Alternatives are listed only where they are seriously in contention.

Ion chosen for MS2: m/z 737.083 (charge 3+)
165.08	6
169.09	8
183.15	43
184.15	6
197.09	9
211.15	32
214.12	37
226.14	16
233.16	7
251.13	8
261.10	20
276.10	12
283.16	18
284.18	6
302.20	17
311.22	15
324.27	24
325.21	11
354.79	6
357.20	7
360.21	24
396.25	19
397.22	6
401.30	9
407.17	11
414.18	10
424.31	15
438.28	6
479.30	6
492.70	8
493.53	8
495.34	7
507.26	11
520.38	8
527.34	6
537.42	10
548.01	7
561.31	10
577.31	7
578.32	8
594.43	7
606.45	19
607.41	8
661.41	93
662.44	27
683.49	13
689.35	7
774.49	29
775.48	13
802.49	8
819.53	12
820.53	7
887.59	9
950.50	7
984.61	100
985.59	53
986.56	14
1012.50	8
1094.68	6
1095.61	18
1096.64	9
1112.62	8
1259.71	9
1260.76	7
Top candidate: VNPILGPQMFQPILPYVFK[Label:13C(6)15N(2)]
Conf.: high, 99%
Chemical formula: C102[13C]6H165N21[15N]2O24S
Source protein: Importin-11 (IPO11, Q9UI26)
Residues: 758-776
Fragment annotation: y8 (984.61); y5 (661.41); y8 isotope (985.59); b2 (214.12); y6 (774.49); y5 isotope (662.44); a4 (396.25); y9-NH3 (1095.61); a3 (283.16); y2 (302.20); b3 (311.22); b4 (424.31); y6 isotope (775.48); b8 (819.53); b4-NH3 (407.17); b5 (537.42); y3 (401.30); y10 (1259.71); y7 (887.59); b2-NH3 (197.09); y9-NH3 isotope (1096.64); b8-NH3 (802.49); y9 (1112.62); b5-NH3 (520.38); b8 isotope (820.53); b6 (594.43); y10 isotope (1260.76); b9 (950.50); b6-NH3 (577.31)

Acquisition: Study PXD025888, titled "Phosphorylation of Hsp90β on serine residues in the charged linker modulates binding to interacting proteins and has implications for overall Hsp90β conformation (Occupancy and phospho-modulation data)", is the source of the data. The specimen is from Homo sapiens. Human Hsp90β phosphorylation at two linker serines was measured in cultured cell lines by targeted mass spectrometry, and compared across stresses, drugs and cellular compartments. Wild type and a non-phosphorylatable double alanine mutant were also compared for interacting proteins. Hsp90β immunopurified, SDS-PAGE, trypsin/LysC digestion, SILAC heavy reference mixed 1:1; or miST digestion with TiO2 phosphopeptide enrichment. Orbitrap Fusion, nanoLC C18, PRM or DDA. Recorded on Orbitrap Fusion. Expect fragment mass errors of up to 0.5 m/z.